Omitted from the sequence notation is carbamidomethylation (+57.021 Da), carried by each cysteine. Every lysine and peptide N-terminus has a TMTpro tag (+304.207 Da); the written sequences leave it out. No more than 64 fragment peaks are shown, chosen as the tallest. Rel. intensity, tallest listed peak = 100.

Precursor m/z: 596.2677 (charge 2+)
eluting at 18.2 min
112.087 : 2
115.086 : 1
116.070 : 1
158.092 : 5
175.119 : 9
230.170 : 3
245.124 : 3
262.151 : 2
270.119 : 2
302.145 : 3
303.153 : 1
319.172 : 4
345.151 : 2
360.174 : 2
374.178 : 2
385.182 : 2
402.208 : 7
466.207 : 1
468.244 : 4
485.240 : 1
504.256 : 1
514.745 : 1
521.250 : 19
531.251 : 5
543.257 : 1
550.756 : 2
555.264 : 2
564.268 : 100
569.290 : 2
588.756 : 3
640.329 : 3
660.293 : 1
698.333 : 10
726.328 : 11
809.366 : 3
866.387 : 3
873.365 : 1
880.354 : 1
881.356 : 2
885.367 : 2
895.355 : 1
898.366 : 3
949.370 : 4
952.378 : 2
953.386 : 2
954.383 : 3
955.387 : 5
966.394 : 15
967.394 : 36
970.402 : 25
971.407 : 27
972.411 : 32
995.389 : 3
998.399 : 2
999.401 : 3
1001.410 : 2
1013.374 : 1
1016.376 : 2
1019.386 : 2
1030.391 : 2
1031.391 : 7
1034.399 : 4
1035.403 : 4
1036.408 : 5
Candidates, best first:
- M(diox)EEM(ox)GSR 0.40
- none of these 0.60
Observed mass: 1190.521 Da
Fragment annotation:
imm R-NH3 112.087
y1-NH3 158.092
y1 175.119
y2-NH3 245.124
y2 262.151
y3-NH3 302.145
y3 319.172
y4-CH4SO 402.208
y4 466.207
b1 468.244
y5-CH4SO 531.251
precursor-CH4SO^2 564.268
a2 569.290
y6-CH4SO 660.293
a3 698.333
b3 726.328
b4-CH4SO 809.366
b5-CH4SO 866.387
b4 873.365
b6-H2O 999.401

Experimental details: Origin (species): Homo sapiens. The enzyme used for digestion was trypsin. Peptides were fragmented with HCD and the spectra were recorded on Orbitrap Exploris 480.